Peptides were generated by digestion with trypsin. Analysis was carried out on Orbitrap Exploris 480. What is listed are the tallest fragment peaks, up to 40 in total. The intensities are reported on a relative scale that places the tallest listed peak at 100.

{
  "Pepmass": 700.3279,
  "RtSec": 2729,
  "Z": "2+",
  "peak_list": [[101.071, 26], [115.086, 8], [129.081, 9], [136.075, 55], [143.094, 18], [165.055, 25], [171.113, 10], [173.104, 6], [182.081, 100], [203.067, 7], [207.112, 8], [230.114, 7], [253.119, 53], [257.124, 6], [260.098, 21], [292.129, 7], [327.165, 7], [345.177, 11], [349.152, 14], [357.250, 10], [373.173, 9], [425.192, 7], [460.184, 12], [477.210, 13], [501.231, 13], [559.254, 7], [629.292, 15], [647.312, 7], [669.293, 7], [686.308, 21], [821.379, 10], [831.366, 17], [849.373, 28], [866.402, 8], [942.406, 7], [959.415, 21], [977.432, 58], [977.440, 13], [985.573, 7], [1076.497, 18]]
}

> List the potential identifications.
SDGLQQGYQVAAY [0.99]

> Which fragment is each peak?
101.071 -> immonium Q | 136.075 -> immonium Y | 171.113 -> internal GL | 182.081 -> y1 | 203.067 -> b2 | 253.119 -> y2 | 257.124 -> internal QQ | 292.129 -> internal YQ | 345.177 -> a4 | 349.152 -> internal QGY | 373.173 -> b4 | 477.210 -> internal QQGY | 501.231 -> b5 | 629.292 -> b6 | 669.293 -> b7-NH3 | 686.308 -> b7 | 821.379 -> a8 | 831.366 -> b8-H2O | 849.373 -> b8 | 959.415 -> b9-H2O | 977.432 -> b9 | 1076.497 -> b10

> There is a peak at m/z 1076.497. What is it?
The peak at m/z 1076.497 is b10: the first 10 residues (SDGLQQGYQV), charge 1+.